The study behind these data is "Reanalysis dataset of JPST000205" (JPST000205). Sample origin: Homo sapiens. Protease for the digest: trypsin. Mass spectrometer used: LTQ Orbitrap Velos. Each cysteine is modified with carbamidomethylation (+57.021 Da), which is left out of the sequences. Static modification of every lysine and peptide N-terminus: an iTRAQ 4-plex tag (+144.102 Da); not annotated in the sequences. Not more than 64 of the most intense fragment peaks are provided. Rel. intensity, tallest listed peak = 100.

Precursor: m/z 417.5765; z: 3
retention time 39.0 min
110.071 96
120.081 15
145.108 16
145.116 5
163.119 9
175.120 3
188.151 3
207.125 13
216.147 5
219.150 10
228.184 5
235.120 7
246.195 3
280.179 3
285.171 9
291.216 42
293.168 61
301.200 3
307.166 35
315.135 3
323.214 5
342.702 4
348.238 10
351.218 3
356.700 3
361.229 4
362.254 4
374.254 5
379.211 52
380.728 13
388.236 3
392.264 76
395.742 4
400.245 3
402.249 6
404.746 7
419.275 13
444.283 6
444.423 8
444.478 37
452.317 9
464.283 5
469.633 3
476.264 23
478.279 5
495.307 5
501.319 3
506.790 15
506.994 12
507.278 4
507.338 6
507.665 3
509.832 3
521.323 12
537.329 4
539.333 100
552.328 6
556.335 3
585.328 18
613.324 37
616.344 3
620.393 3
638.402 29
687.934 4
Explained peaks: y1 +K (291.22); y2 +T (392.26); y3 +F (539.33); y4 +V (638.40); y5++ +H (388.24); b1 +A (216.15); b2 +Y (379.21); b3 +P (476.26); b4 +H (613.32); b4++ (307.17); b5++ +V (356.70); y2-H2O (374.25); y3-H2O (521.32); y4-H2O (620.39); a1 (188.15); a2 (351.22); a4 (585.33); internal-PH-CO (207.13); internal-PH (235.12); immonium H (110.07); immonium F (120.08)
Call: AYPHVFTK
Posterior probability: 0.99
Could also be: none found
Formula: C55[13C]6H91N13[15N]2O13; Precursor mass error: +1.1 ppm; Bonds covered: 7 of 7; Source protein: Cytochrome b-c1 complex subunit 8 (UQCRQ, O14949); Measured neutral mass: 1249.708 Da